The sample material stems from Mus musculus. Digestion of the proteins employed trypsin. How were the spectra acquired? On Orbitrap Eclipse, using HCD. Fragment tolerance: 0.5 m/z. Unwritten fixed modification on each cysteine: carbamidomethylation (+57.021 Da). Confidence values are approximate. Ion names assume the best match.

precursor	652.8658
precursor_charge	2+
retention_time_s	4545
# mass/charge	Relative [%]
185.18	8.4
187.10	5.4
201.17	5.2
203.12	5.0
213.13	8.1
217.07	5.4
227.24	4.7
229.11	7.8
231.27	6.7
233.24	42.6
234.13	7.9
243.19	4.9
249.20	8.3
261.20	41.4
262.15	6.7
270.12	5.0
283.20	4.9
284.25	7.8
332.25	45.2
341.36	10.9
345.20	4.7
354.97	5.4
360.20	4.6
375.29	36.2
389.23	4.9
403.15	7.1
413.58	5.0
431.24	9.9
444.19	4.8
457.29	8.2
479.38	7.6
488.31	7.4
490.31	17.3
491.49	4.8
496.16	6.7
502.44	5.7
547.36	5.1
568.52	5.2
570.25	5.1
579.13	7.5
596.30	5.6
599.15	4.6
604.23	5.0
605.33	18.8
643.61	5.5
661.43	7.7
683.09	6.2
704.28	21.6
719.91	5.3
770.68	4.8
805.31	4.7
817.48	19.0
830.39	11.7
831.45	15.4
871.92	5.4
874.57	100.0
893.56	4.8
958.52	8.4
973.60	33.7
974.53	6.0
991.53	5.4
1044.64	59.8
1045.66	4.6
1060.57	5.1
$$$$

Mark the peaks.
mz,ion
1044.64,b10
332.25,b3
261.20,y2
973.60,y9
704.28,b7
817.48,b8
490.31,b5
213.13,b2-H2O
488.31,y4
231.27,b2
974.53,y9 13C
203.12,a2
243.19,y2-H2O
491.49,b5 13C
1045.66,b10 13C
360.20,y3

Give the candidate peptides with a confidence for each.
MVTSATILQVNK
ID confidence: 99%

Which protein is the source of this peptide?
Neurotrophin-3 (Ntf3, Q3V1A4), residues 1 to 12.

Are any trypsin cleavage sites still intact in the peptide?
No missed cleavages.

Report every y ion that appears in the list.
y2, y3, y4 and y9.

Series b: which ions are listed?
b2, b3, b5, b7, b8 and b10.